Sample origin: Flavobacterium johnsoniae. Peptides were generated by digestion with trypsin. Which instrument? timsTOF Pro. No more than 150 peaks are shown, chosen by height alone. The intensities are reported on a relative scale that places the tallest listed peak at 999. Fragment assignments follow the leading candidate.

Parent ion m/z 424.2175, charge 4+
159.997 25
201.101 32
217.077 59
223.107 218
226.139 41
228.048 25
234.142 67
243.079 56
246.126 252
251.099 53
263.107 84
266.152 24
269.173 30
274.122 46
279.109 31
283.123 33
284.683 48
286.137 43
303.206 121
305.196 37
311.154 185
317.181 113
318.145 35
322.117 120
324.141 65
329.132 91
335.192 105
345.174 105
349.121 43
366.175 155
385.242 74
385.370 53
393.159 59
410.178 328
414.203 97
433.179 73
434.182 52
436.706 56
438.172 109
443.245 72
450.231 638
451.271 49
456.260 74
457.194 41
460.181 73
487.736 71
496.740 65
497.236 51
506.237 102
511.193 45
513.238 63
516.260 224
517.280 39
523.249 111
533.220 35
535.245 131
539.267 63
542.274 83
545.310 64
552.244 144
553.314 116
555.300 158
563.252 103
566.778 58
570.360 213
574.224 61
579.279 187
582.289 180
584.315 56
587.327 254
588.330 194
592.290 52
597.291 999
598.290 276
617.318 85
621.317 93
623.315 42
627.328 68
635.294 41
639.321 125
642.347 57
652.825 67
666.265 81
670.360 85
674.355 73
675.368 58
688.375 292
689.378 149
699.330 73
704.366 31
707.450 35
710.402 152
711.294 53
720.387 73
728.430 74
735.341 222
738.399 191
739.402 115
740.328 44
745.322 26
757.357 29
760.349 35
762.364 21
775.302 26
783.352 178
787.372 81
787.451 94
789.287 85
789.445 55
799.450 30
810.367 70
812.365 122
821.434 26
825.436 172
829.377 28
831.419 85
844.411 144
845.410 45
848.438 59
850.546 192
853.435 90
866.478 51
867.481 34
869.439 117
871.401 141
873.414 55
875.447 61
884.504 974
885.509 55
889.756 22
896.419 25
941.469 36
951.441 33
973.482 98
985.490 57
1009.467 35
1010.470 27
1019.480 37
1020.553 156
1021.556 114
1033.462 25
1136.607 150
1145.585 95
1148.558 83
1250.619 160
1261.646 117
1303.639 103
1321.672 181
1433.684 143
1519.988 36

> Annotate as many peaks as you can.
303.21: y3, 587.33: y5, 588.33: y5 13C, 617.32: y11-17^2+, 652.83: y12-17^2+, 670.36: y6-18, 688.38: y6, 689.38: y6 13C, 787.45: y7, 810.37: b7, 866.48: y8-18, 867.48: y8-18 13C, 884.50: y8, 885.51: y8 13C, 1250.62: y11, 1303.64: y12-18, 1321.67: y12

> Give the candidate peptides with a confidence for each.
VC(cam)LADNHPVTHFGVK, probability 99%

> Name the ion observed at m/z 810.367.
The ion b7 accounts for m/z 810.367: the first 7 residues (VCLADNH), charge 1+.

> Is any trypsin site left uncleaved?
No missed sites.